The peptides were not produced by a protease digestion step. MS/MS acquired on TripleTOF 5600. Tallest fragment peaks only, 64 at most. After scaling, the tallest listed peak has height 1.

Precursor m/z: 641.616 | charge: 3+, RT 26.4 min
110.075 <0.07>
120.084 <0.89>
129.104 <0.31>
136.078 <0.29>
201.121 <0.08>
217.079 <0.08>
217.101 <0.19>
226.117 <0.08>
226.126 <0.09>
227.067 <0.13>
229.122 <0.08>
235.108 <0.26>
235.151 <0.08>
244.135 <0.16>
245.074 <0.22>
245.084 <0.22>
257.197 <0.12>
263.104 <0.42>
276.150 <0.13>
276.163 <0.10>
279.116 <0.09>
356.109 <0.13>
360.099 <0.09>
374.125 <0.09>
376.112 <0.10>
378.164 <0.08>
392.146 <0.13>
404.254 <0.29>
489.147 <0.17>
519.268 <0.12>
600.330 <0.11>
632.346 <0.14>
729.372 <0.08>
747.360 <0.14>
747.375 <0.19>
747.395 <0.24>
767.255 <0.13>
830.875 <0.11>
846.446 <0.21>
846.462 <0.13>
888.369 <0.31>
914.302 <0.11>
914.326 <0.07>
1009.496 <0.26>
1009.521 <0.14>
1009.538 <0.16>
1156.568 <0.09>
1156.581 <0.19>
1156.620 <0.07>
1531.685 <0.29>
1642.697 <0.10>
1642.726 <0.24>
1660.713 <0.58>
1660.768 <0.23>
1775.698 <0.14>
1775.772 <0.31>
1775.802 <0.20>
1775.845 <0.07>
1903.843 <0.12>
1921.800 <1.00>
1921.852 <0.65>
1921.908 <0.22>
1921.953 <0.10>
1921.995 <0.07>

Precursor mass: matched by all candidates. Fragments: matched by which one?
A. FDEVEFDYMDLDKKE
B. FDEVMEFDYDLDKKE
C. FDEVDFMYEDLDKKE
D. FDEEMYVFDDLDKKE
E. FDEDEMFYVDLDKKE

Which one? E, FDEDEMFYVDLDKKE.

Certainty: very strong
Peak assignments:
ion	m/z
y2	276.150
y3	404.254
y4	519.268
y6	747.395
y7	846.462
y8	1009.521
y9	1156.581
y12	1531.685
y13	1660.768
y13^2	830.875
b2	263.104
b3	392.146
b6	767.255
b7	914.326
b14	1775.772
y6-H2O	729.372
y13-H2O	1642.726
a2	235.108
YVD internal	378.164
DEDE internal	489.147
imm(Y)	136.078